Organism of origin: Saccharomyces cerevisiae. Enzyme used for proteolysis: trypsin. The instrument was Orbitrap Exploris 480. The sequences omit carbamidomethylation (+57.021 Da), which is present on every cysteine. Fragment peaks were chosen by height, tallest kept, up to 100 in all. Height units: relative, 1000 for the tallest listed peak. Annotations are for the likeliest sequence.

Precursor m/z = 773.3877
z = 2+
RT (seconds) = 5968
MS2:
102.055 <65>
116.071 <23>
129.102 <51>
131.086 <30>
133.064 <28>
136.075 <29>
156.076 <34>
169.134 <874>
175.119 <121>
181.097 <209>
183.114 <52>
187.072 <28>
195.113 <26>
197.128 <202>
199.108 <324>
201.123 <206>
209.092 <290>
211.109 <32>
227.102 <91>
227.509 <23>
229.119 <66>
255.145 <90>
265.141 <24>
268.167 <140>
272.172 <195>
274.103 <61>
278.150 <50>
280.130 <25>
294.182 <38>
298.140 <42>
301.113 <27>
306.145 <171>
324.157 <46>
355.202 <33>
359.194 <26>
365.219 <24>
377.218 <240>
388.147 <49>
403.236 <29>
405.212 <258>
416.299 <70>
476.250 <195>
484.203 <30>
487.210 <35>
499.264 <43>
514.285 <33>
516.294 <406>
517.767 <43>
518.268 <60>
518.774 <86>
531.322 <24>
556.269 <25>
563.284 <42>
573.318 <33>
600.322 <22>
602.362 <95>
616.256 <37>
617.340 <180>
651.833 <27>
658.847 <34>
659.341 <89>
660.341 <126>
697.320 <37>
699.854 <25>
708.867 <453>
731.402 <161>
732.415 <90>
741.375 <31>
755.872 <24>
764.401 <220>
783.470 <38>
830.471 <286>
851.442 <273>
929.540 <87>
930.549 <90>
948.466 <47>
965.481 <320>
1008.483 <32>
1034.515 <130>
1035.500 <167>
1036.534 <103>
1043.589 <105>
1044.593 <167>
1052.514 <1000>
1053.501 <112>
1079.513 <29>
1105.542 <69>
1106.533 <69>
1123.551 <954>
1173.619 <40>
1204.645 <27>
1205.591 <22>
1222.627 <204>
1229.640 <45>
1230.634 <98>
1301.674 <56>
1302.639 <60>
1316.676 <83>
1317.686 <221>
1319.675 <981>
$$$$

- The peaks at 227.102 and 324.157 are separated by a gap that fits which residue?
  Delta = 97.055; match: proline (P) (residue mass 97.053).

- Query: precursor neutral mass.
  1544.761 Da, found by subtracting 1.00728 from the m/z and multiplying the difference by 2.

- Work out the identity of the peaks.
  y(1) +R = 175.12 | y(2) +P = 272.17 | y(4) +PF = 516.29 | y(5) +T = 617.34 | y(6) +F = 764.40 | y(7) +S = 851.44 | y(8) +N = 965.48 | y(9) +S = 1052.51 | y(10) +A = 1123.55 | y(11) +V = 1222.63 | y(12) +P = 1319.68 | y(12)(2+) = 660.34 | y(13)(2+) +P = 708.87 | b(2) +EP = 227.10 | b(3) +P = 324.16 | y(2)-17 = 255.15 | y(4)-17 = 499.26 | y(5)-17 = 600.32 | y(8)-17 = 948.47 | y(9)-18 = 1034.52 | y(9)-17 = 1035.50 | y(10)-18 = 1105.54 | y(10)-17 = 1106.53 | y(11)-17 = 1205.59 | y(12)-18 = 1301.67 | y(12)-17 = 1302.64 | y(12)-17(2+) = 651.83 | y(13)-18(2+) = 699.85 | b(2)-18 = 209.09 | b(3)-18 = 306.15 | b(4)-18 = 405.21 | b(5)-18 = 476.25 | b(6)-18 = 563.28 | a(1) = 102.06 | a(2) = 199.11 | int. PV-28 = 169.13 | int. PP = 195.11 | int. PV = 197.13 | int. PVA = 268.17 | int. PPV = 294.18 | int. PPVA = 365.22 | int. PVASNS = 556.27

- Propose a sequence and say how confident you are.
  EPPVASNSFTPFPR - 0.99

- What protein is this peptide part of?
  Dihydrolipoyllysine-residue succinyltransferase component of 2-oxoglutarate dehydrogenase complex, mitochondrial (KGD2, P19262), residues 220 to 233.